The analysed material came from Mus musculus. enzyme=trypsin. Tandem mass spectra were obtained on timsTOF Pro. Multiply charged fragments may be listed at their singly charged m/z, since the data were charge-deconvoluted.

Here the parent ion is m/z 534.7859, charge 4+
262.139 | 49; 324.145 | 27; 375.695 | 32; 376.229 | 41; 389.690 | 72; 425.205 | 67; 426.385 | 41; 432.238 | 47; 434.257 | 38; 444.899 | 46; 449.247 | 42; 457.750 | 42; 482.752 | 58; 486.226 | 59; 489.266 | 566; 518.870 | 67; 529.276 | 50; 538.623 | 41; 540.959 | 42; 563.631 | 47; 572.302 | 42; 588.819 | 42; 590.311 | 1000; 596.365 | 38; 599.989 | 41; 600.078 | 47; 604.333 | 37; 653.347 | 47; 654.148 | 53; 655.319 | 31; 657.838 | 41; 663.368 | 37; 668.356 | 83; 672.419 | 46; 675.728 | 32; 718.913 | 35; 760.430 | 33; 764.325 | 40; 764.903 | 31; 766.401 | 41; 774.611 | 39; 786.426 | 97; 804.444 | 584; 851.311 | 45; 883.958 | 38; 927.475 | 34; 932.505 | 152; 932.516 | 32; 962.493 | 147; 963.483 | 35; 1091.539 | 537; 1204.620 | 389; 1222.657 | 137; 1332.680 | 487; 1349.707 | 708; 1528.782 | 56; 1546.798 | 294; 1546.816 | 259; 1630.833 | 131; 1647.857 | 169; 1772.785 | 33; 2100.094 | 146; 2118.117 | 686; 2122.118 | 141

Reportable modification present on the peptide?
Yes. On the peptide: hydroxyisobutyrylation on K12.

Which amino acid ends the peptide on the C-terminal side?
The residue is lysine (K).

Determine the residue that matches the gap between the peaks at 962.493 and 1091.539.
Measured gap 129.046 versus residue mass 129.043: a match to glutamate (E).

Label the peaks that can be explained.
y2 = 262.139 | b2 = 324.145 | b6^2 = 389.690 | b7^2 = 425.205 | y4 = 432.238 | b11^3 = 444.899 | y8-H2O^2 = 457.750 | y5 = 489.266 | y6-H2O = 572.302 | y6 = 590.311 | b11-H2O^2 = 657.838 | b12-H2O^2 = 764.903 | y7-H2O = 786.426 | y7 = 804.444 | y8 = 932.505 | b8 = 962.493 | b9 = 1091.539 | b10 = 1204.620 | b11 = 1332.680 | b12-H2O = 1528.782 | b12 = 1546.816 | b13-NH3 = 1630.833 | b13 = 1647.857

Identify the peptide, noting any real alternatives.
HWLFGHALEIQK(hib)TGGLDK - 0.90

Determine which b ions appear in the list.
b2, b6, b7, b8, b9, b10, b11, b12 and b13.

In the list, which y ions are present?
y2, y4, y5, y6, y7 and y8.

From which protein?
Cytochrome P450 4B1 (Cyp4b1, Q64462), residues 52 to 69.

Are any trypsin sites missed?
Zero missed sites.